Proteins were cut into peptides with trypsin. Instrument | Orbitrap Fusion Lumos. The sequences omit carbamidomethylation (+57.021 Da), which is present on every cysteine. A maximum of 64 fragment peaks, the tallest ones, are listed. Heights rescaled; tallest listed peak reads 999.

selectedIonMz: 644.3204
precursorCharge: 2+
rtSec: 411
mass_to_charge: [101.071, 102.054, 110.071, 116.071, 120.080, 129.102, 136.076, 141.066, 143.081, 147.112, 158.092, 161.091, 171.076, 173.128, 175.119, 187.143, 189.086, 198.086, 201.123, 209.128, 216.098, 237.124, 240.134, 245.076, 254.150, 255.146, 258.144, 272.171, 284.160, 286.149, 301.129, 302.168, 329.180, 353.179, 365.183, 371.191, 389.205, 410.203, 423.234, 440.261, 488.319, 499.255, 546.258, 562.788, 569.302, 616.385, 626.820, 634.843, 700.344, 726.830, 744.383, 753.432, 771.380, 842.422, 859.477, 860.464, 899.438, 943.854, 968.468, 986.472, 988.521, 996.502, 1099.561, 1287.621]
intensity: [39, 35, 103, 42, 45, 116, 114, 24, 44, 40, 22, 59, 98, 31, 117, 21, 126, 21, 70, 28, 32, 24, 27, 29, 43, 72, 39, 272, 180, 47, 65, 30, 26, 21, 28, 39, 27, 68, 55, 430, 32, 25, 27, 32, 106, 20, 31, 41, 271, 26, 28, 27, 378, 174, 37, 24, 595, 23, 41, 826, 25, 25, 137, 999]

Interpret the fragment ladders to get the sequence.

The precursor, m/z 644.3204 with charge state 2+, has neutral mass 1286.626 Da.

y fragments, read from the C-terminus, starting with one water and one proton (19.018):
y1 175.119: +156.101 = R
y2 272.171: +97.052 = P
y4 440.261: +168.090 = a gap (could be A + P, in either order)
y5 569.302: +129.041 = E
y6 700.344: +131.042 = M
y7 771.380: +71.036 = A
y8 842.422: +71.042 = A
y9 899.438: +57.016 = G
y10 986.472: +87.034 = S
y11 1099.561: +113.089 = L/I
Whole peptide (MH+) minus the last y ion: 188.07 = a gap (could be G + M, or S + T, in either order)

b series, N-terminal residue first, counted from a proton (1.007):
b2 189.086: +188.079 = a gap (could be G + M, or S + T, in either order)
b3 302.168: +113.082 = L/I
b4 389.205: +87.037 = S

From these steps alone: <gap 188.079>LSGAAME<gap 168.090>PR. Each L may be isoleucine.

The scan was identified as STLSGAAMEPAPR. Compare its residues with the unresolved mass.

ST accounts for the 188.079 gap (calc. 188.080).
PA accounts for the 168.090 gap (calc. 168.090).
Peptide mass: 1286.629 Da (calculated).

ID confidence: very high
Peak identities: imm. E at 102.05, int. AA at 143.08, y1-NH3 at 158.09, a2 at 161.09, b2-H2O at 171.08, int. LS-CO at 173.13, y1 at 175.12, b2 at 189.09, int. SGA-H2O at 198.09, int. LS at 201.12, int. SGA at 216.10, int. LSG-H2O at 240.13, y2-NH3 at 255.15, int. LSG at 258.14, y2 at 272.17, b3-H2O at 284.16, b3 at 302.17, int. LSGA at 329.18, b4-H2O at 371.19, b4 at 389.21, y4-NH3 at 423.23, y4 at 440.26, b6-H2O at 499.26, y5 at 569.30, y6 at 700.34, y7 at 771.38, y8 at 842.42, y9 at 899.44, y10-H2O at 968.47, y10 at 986.47, y11 at 1099.56